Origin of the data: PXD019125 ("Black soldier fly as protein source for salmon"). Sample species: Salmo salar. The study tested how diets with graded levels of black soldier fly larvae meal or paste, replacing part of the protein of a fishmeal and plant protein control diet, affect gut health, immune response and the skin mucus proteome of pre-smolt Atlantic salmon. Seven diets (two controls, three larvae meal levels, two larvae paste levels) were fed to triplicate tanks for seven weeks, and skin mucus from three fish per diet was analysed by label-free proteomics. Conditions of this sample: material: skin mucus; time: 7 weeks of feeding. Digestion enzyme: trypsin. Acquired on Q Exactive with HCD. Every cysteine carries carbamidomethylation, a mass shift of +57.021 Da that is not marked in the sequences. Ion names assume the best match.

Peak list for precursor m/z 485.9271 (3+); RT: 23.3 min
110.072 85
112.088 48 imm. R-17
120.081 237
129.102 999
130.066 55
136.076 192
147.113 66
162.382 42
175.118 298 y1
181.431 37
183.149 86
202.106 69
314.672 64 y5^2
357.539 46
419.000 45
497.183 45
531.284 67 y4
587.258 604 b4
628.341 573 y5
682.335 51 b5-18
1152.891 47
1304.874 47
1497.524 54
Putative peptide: REWDLKPIQDR (confidence 0.90)
Modified residues: none
Precursor error: -2.4 ppm
Explained intensity: 44%
Cleavages seen: 4 of 10
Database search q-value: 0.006
Measured neutral mass: 1454.759 Da